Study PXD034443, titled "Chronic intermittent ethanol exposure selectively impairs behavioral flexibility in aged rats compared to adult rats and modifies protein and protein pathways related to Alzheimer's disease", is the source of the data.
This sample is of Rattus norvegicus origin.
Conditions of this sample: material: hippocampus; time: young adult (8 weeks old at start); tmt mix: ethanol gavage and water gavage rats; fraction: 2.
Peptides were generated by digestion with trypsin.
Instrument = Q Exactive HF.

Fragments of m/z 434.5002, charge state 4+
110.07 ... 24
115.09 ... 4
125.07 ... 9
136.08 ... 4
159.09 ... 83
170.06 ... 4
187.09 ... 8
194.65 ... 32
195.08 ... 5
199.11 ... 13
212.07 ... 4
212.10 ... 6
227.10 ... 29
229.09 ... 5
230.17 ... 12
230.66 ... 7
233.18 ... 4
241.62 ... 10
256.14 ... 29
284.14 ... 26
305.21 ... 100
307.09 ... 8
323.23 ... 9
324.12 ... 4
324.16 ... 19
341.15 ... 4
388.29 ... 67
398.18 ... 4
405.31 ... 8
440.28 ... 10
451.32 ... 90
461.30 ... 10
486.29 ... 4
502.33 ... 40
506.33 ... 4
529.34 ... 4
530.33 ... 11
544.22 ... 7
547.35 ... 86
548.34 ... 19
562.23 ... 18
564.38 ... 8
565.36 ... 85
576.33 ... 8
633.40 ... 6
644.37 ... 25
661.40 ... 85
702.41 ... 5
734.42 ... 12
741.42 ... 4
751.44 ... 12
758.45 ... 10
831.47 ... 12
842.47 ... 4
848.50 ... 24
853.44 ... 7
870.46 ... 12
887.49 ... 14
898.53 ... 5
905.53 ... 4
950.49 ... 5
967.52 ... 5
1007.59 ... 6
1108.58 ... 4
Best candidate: (+304.21)-KNNPEPWNK(+304.21) [almost certain]
Elemental formula: C66[13C]14H125N17[15N]4O21 | Calculated monoisotopic mass: 1733.9710 Da | Cleavages seen: 7 of 8 | Neutral mass: 1733.972 Da
Peaks accounted for:
110.07 ... 24 "?"
115.09 ... 4 "?"
125.07 ... 9 "?"
136.08 ... 4 "?"
159.09 ... 83 "imm W"
170.06 ... 4 "?"
187.09 ... 8 "?"
194.65 ... 32 "?"
195.08 ... 5 "?"
199.11 ... 13 "int(PE-CO)"
212.07 ... 4 "?"
212.10 ... 6 "int(NP)"
227.10 ... 29 "int(PE)"
229.09 ... 5 "int(NN)"
230.17 ... 12 "?"
230.66 ... 7 "?"
233.18 ... 4 "?"
241.62 ... 10 "?"
256.14 ... 29 "int(PW-CO)"
284.14 ... 26 "int(PW)"
305.21 ... 100 "cleaved tag"
307.09 ... 8 "?"
323.23 ... 9 "?"
324.12 ... 4 "?"
324.16 ... 19 "int(PEP)"
341.15 ... 4 "int(NPE)"
388.29 ... 67 "?"
398.18 ... 4 "int(PWN)"
405.31 ... 8 "a_1"
440.28 ... 10 "?"
451.32 ... 90 "y_1"
461.30 ... 10 "?"
486.29 ... 4 "?"
502.33 ... 40 "?"
506.33 ... 4 "?"
529.34 ... 4 "b_2-H2O"
530.33 ... 11 "b_2-NH3"
544.22 ... 7 "?"
547.35 ... 86 "b_2"
548.34 ... 19 "y_2-NH3"
562.23 ... 18 "?"
564.38 ... 8 "?"
565.36 ... 85 "y_2"
576.33 ... 8 "?"
633.40 ... 6 "a_3"
644.37 ... 25 "b_3-NH3"
661.40 ... 85 "b_3"
702.41 ... 5 "?"
734.42 ... 12 "y_3-NH3"
741.42 ... 4 "b_4-NH3"
751.44 ... 12 "y_3"
758.45 ... 10 "b_4"
831.47 ... 12 "y_4-NH3"
842.47 ... 4 "?"
848.50 ... 24 "y_4"
853.44 ... 7 "?"
870.46 ... 12 "b_5-NH3"
887.49 ... 14 "b_5"
898.53 ... 5 "?"
905.53 ... 4 "?"
950.49 ... 5 "?"
967.52 ... 5 "b_6-NH3"
1007.59 ... 6 "?"
1108.58 ... 4 "?"